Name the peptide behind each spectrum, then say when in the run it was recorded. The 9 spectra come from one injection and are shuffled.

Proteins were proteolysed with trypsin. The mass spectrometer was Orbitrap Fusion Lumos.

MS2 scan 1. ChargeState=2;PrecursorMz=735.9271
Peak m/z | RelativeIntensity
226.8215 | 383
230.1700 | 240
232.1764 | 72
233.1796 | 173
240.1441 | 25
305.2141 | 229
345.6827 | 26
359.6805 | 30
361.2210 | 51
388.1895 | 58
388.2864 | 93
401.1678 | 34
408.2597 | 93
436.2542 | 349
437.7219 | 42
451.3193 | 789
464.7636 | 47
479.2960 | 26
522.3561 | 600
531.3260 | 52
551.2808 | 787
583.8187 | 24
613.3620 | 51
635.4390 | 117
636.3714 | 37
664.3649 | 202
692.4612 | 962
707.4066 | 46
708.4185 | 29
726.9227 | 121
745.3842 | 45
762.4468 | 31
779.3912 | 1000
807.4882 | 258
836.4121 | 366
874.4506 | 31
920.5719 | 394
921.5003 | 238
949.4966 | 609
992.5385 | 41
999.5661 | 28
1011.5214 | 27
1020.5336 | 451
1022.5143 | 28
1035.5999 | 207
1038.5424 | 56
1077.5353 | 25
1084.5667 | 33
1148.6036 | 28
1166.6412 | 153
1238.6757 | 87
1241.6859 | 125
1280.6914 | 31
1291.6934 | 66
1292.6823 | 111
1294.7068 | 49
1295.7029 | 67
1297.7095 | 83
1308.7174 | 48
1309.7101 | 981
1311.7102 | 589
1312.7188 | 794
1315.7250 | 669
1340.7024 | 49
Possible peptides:
1. (+304.21)-MDLDGLAK(+304.21) [confident]
Labelled peaks: 305.2141 is cleaved tag, 401.1678 is internal DLDG, 408.2597 is a1, 436.2542 is b1, 451.3193 is y1, 522.3561 is y2, 551.2808 is b2, 635.4390 is y3, 636.3714 is a3, 664.3649 is b3, 692.4612 is y4, 726.9227 is parent-H2O(2+), 779.3912 is b4, 807.4882 is y5, 836.4121 is b5, 920.5719 is y6, 921.5003 is a6, 949.4966 is b6, 992.5385 is a7, 1020.5336 is b7, 1035.5999 is y7
Recorded at 69.9 min

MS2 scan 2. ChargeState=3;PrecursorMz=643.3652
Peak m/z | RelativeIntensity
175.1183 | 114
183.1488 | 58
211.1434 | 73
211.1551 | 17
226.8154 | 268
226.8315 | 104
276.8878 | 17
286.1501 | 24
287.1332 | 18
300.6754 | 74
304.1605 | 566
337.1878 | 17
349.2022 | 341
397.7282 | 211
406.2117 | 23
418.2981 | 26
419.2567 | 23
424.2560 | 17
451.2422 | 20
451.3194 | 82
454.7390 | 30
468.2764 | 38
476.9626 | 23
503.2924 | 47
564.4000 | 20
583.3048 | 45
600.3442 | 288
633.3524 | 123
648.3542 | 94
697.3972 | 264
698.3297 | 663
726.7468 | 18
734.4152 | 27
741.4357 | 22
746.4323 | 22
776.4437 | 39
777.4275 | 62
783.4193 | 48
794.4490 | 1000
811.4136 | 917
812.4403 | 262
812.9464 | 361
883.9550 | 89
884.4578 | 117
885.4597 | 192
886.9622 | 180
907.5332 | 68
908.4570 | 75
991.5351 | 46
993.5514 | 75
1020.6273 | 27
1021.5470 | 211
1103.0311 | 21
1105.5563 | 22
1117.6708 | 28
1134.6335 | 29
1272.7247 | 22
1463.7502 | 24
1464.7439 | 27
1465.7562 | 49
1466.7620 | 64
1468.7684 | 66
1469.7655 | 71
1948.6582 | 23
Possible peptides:
1. (+304.21)-YDDLPLLPPPGTVAR [confident]
Labelled peaks: 175.1183 is y1, 183.1488 is internal LP-CO, 211.1434 is internal LP, 300.6754 is y6(2+), 349.2022 is y7(2+), 397.7282 is y8(2+), 468.2764 is b1, 503.2924 is y5, 583.3048 is b2, 600.3442 is y6, 697.3972 is y7, 698.3297 is b3, 776.4437 is y8-H2O, 777.4275 is y8-NH3, 783.4193 is a4, 794.4490 is y8, 811.4136 is b4, 907.5332 is y9, 993.5514 is a6, 1021.5470 is b6, 1117.6708 is y11, 1134.6335 is b7
Recorded at 82.6 min

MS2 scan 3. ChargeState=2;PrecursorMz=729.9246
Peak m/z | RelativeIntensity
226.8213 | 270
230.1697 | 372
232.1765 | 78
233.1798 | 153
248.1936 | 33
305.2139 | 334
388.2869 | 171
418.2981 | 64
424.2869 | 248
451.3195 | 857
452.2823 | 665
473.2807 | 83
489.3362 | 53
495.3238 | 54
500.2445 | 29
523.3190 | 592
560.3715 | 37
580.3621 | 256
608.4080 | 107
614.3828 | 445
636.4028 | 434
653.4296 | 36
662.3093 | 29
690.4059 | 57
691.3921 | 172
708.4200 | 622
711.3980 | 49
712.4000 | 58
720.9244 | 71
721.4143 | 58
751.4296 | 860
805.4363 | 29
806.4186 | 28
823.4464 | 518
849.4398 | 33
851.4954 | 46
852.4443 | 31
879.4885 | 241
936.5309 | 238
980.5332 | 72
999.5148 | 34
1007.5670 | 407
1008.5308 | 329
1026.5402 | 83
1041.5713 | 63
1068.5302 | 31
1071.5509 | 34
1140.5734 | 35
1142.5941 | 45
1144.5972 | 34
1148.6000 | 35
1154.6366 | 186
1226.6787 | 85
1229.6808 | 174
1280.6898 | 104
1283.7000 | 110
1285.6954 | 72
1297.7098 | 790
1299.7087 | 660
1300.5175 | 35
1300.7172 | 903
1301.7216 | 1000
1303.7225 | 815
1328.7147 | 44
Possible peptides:
1. (+304.21)-FAIDQEK(+304.21) [confident]
Labelled peaks: 305.2139 is cleaved tag, 424.2869 is a1, 451.3195 is y1, 452.2823 is b1, 495.3238 is a2, 523.3190 is b2, 580.3621 is y2, 608.4080 is a3, 636.4028 is b3, 690.4059 is y3-H2O, 691.3921 is y3-NH3, 708.4200 is y3, 720.9244 is parent-H2O(2+), 721.4143 is parent-NH3(2+), 751.4296 is b4, 805.4363 is y4-H2O, 806.4186 is y4-NH3, 823.4464 is y4, 851.4954 is a5, 879.4885 is b5, 936.5309 is y5, 980.5332 is a6, 1007.5670 is y6, 1008.5308 is b6
Recorded at 60.6 min

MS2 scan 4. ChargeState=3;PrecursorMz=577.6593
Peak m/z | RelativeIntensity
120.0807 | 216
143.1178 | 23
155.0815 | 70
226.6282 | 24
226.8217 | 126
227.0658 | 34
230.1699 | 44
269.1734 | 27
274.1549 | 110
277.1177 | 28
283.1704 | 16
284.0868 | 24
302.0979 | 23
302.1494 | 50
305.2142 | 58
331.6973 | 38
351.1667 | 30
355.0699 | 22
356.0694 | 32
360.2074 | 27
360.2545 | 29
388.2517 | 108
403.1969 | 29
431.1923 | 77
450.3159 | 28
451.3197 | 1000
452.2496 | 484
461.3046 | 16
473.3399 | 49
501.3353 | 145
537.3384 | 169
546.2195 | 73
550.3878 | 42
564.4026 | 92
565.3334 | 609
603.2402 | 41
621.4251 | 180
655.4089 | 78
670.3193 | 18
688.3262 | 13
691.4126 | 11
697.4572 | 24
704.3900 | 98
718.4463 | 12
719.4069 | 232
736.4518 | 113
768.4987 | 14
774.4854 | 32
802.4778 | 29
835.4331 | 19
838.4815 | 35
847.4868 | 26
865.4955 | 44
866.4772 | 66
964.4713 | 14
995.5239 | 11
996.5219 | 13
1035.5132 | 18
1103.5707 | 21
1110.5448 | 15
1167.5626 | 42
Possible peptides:
1. (+304.21)-M(+15.99)IPGFEDGIK(+304.21) [confident]
Labelled peaks: 120.0807 is imm(F), 155.0815 is internal PG, 277.1177 is internal FE, 284.0868 is internal EDG-H2O, 302.0979 is internal EDG, 302.1494 is internal PGF, 305.2142 is cleaved tag, 431.1923 is internal PGFE, 451.3197 is y1, 452.2496 is b1, 501.3353 is b2-CH4SO, 537.3384 is a2, 546.2195 is internal PGFED, 564.4026 is y2, 565.3334 is b2, 603.2402 is internal PGFEDG, 621.4251 is y3, 655.4089 is b4-CH4SO, 691.4126 is a4, 718.4463 is y4-H2O, 719.4069 is b4, 736.4518 is y4, 802.4778 is b5-CH4SO, 838.4815 is a5, 847.4868 is y5-H2O, 865.4955 is y5, 866.4772 is b5, 995.5239 is b6, 996.5219 is b6 M+1, 1103.5707 is b8-CH4SO, 1110.5448 is b7, 1167.5626 is b8
Recorded at 71.9 min

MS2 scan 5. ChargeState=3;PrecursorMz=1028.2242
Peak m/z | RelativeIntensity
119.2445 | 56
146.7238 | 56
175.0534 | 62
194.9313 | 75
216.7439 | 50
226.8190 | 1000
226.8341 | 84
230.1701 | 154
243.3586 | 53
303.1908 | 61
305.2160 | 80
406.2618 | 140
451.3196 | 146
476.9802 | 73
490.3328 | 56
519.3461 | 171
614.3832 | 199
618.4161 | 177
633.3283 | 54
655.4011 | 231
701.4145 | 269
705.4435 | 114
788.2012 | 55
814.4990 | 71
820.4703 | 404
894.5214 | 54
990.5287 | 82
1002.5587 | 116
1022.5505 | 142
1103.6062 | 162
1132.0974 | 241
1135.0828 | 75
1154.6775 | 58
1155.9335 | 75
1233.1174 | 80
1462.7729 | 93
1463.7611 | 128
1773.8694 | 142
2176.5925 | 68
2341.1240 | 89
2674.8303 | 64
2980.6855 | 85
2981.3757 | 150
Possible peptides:
1. (+304.21)-TIVSDGK(+304.21)PQTDNDTGMISYK(+304.21) [confident]
Labelled peaks: 305.2160 is cleaved tag, 406.2618 is b1, 451.3196 is y1, 490.3328 is internal GK(+304.21), 519.3461 is b2, 614.3832 is y2, 618.4161 is b3, 655.4011 is b7(2+), 701.4145 is y3, 705.4435 is b4, 814.4990 is y4, 820.4703 is b5, 990.5287 is b13(2+), 1002.5587 is y6, 1022.5505 is parent-NH3(3+), 1103.6062 is y7, 1132.0974 is y15(2+), 1135.0828 is b16(2+), 1233.1174 is y17(2+), 1773.8694 is y13
Recorded at 63.1 min

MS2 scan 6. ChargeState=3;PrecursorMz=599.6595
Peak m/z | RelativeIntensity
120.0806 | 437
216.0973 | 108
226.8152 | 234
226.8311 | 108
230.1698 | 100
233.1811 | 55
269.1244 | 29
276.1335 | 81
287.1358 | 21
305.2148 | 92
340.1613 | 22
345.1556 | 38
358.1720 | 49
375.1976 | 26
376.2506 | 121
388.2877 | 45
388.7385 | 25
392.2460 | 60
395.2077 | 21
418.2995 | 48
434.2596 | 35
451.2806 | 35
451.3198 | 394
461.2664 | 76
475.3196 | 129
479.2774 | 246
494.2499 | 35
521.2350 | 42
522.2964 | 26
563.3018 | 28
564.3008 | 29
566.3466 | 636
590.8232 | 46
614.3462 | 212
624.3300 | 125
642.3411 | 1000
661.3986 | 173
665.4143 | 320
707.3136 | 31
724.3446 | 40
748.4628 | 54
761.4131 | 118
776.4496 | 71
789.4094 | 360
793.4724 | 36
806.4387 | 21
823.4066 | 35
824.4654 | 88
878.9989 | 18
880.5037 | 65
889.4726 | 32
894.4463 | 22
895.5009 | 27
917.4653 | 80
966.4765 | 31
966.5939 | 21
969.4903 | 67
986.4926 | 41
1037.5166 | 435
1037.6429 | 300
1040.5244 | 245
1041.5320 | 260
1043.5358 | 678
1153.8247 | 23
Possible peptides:
1. (+304.21)-SSYFQSQVDK(+304.21) [confident]
Labelled peaks: 120.0806 is imm(F), 216.0973 is internal QS, 276.1335 is internal FQ, 305.2148 is cleaved tag, 392.2460 is b1, 451.2806 is a2, 451.3198 is y1, 461.2664 is b2-H2O, 479.2774 is b2, 566.3466 is y2, 614.3462 is a3, 624.3300 is b3-H2O, 642.3411 is b3, 665.4143 is y3, 761.4131 is a4, 776.4496 is y4-NH3, 789.4094 is b4, 793.4724 is y4, 880.5037 is y5, 889.4726 is a5, 917.4653 is b5, 986.4926 is b6-H2O
Another precursor seems to contribute: (+304.21)-AVWYAER, charge 2, m/z 599.83; its peaks: 375.1976 is y3, 475.3196 is b2, 661.3986 is b3, 724.3446 is y5, 823.4066 is y6, 824.4654 is b4, 895.5009 is b5
Recorded at 56.5 min

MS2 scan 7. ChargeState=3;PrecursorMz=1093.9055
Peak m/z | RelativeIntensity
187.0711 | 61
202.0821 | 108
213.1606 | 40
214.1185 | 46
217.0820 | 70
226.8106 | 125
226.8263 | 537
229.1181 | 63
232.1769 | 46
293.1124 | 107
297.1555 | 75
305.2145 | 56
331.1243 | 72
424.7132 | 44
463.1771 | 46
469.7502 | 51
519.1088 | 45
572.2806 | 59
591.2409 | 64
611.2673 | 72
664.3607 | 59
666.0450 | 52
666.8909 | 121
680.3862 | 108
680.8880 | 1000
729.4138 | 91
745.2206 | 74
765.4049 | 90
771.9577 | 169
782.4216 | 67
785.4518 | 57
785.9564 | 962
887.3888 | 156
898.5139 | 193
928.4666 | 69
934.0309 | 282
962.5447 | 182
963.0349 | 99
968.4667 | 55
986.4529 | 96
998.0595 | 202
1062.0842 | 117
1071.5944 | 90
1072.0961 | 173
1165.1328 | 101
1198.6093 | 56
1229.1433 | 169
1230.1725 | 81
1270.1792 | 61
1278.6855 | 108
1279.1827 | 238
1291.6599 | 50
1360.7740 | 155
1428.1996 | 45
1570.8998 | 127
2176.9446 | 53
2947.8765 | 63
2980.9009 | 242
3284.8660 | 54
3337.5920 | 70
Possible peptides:
1. (+304.21)-ASNSTYK(+304.21)PLPQAGAFGEEVIVNSEY [confident]
Labelled peaks: 187.0711 is internal GE, 202.0821 is internal SN, 213.1606 is internal VI, 214.1185 is internal VN, 217.0820 is internal SE, 229.1181 is internal EV, 293.1124 is y2-H2O, 297.1555 is internal PQA, 305.2145 is cleaved tag, 331.1243 is internal NSE, 572.2806 is internal PQAGAF, 611.2673 is y5, 664.3607 is b4, 680.8880 is b7(2+), 729.4138 is b8(2+), 765.4049 is b5, 785.9564 is b9(2+), 898.5139 is b11(2+), 928.4666 is b6, 934.0309 is b12(2+), 962.5447 is b13(2+), 998.0595 is b14(2+), 1071.5944 is b15(2+), 1072.0961 is b15(2+) M+1, 1229.1433 is b18(2+), 1270.1792 is b19-NH3(2+), 1278.6855 is b19(2+), 1279.1827 is b19(2+) M+1, 1360.7740 is b7, 1570.8998 is b9
Recorded at 81.9 min

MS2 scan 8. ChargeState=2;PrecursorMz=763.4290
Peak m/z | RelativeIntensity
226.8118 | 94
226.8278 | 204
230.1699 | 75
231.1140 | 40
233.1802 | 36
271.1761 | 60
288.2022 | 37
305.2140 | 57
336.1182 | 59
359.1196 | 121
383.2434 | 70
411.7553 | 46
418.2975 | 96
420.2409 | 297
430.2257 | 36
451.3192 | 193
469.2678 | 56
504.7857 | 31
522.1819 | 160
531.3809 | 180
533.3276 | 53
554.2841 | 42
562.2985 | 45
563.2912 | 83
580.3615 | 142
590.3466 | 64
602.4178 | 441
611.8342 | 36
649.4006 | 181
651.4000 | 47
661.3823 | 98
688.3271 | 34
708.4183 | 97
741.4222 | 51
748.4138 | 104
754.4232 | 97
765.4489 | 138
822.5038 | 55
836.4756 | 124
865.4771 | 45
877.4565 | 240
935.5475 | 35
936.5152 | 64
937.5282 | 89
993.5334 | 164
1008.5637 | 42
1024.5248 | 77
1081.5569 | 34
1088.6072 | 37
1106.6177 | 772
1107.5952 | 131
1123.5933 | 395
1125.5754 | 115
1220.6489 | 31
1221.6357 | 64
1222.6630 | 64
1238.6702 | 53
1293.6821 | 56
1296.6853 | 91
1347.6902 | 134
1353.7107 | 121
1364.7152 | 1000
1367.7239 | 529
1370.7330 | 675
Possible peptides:
1. (+304.21)-DLGASEFTILR [confident]
Labelled peaks: 271.1761 is y2-NH3, 288.2022 is y2, 305.2140 is cleaved tag, 420.2409 is b1, 533.3276 is b2, 590.3466 is b3, 649.4006 is y5, 661.3823 is b4, 748.4138 is b5, 754.4232 is parent-H2O(2+), 865.4771 is y7, 877.4565 is b6, 936.5152 is y8, 993.5334 is y9, 1024.5248 is b7, 1088.6072 is y10-H2O, 1106.6177 is y10, 1125.5754 is b8, 1220.6489 is b9-H2O
Another precursor seems to contribute: (+304.21)-IIAYGDADVMVAGGAEK(+304.21), charge 3, m/z 763.42; its peaks: 451.3192 is y1, 531.3809 is b2, 580.3615 is y2, 602.4178 is b3, 651.4000 is y3, 708.4183 is y4, 822.5038 is b5, 836.4756 is y6, 935.5475 is y7, 937.5282 is b6, 1008.5637 is b7, 1123.5933 is b8, 1222.6630 is b9
Recorded at 78.0 min

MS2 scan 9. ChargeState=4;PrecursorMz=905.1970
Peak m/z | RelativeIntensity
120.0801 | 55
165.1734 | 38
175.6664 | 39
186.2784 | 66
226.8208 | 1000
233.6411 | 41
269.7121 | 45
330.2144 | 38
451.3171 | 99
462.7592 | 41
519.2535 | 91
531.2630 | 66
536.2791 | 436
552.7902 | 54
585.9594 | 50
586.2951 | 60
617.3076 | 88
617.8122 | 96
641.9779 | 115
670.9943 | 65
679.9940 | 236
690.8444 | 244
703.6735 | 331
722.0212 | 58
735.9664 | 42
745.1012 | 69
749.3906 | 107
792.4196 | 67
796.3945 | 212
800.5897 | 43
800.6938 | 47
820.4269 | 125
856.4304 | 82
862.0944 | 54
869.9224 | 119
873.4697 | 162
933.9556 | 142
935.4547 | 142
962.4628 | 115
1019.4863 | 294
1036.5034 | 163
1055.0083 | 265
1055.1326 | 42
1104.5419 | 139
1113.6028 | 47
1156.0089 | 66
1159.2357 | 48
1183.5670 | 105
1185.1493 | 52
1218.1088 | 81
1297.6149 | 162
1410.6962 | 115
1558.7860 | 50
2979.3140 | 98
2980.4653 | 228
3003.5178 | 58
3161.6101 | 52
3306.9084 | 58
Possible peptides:
1. (+304.21)-FETERHEFPNFQGNAVINFTDANVPYTR [confident]
Labelled peaks: 120.0801 is imm(F), 519.2535 is y4-NH3, 531.2630 is b10(3+), 536.2791 is y4, 552.7902 is b6(2+), 617.3076 is b7(2+), 617.8122 is b7(2+) M+1, 641.9779 is b13(3+), 679.9940 is b14(3+), 690.8444 is b8(2+), 703.6735 is b15(3+), 749.3906 is y6, 796.3945 is b10(2+), 820.4269 is y7, 869.9224 is b11(2+), 933.9556 is b12(2+), 935.4547 is y8, 962.4628 is b13(2+), 1019.4863 is b14(2+), 1036.5034 is y9, 1055.0083 is b15(2+), 1104.5419 is b16(2+), 1183.5670 is y10, 1218.1088 is b18(2+), 1297.6149 is y11, 1410.6962 is y12
Recorded at 79.6 min